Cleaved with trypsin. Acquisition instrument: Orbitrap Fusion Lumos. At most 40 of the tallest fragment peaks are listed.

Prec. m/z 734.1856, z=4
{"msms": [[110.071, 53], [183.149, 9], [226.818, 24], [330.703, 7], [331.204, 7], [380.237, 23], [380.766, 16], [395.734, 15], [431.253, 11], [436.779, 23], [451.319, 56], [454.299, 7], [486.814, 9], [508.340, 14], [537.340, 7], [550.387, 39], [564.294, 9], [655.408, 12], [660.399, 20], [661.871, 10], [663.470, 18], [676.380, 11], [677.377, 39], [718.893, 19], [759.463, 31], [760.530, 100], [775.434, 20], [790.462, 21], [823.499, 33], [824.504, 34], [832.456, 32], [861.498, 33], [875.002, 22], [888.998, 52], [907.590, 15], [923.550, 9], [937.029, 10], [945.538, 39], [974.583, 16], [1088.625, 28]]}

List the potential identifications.
(+304.21)-DGSLLALNPHNLGGLLHFPLVK(+304.21)
Certainty: 99%

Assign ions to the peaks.
y4: 760.530
y1: 451.319
imm H: 110.071
b15^2: 888.998
y2: 550.387
b16^2: 945.538
b4: 677.377
b6: 861.498
b14^2: 832.456
b8: 1088.625
b5: 790.462
b12^2: 775.434
b11^2: 718.893
y3: 663.470
y4^2: 380.766
b7: 974.583
y5: 907.590
b17^3: 676.380
b10^2: 661.871
b16-NH3^2: 937.029
y14^2: 923.550
b3: 564.294
y5^2: 454.299
Probable co-eluting peptide: (+304.21)-NVAAVIVTATMPAFGK(+304.21), charge 3, m/z 733.43; its peaks: y2 508.340, y3 655.408, b4 660.399, b5 759.463, y5 823.499